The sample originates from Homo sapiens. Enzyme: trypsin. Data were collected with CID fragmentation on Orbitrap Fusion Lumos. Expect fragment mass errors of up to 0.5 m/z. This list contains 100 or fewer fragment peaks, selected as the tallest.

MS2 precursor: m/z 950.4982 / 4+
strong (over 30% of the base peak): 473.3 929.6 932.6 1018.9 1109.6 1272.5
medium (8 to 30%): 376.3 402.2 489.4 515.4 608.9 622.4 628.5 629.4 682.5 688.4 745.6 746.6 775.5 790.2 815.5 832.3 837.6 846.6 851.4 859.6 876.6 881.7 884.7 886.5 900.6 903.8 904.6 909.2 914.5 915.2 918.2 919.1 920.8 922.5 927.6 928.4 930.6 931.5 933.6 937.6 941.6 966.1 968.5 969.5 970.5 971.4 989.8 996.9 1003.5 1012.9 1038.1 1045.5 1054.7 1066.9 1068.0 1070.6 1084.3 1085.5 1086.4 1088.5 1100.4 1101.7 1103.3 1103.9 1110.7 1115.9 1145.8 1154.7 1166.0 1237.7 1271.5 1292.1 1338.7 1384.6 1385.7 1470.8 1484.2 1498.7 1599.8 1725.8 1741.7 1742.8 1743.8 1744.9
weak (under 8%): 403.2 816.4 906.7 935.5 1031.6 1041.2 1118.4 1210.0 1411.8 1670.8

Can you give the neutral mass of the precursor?
Taking the proton mass 1.00728 off the m/z and then multiplying by 4 gives 3797.964 Da.

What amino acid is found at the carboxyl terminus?
Lysine, K.

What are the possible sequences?
[TMT6plex]-RIEEFLAQFQSLDETK[TMT6plex]EEEDASGSQPK[TMT6plex]
Match confidence: firm

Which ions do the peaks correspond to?
1109.6 is b25+++, 473.3 is y2+, 932.6 is y13++, 1018.9 is b15++ or b22+++, 746.6 is b10++, 628.5 is b3+, 1599.8 is b24++, 790.2 is b11++, 1154.7 is y17++, 608.9 is b8++, 1054.7 is y15++, 376.3 is y1+, 1292.1 is y19++, 1484.2 is b21++, 815.5 is y6-NH3+, 745.6 is y5+, 832.3 is y6+, 1088.5 is b7+, 886.5 is b5-H2O+ or y7-NH3+, 968.5 is b14++, 1070.6 is b7-H2O+, 682.5 is b9++, 846.6 is b12++, 688.4 is y4+, 816.4 is y6-NH3+ M+1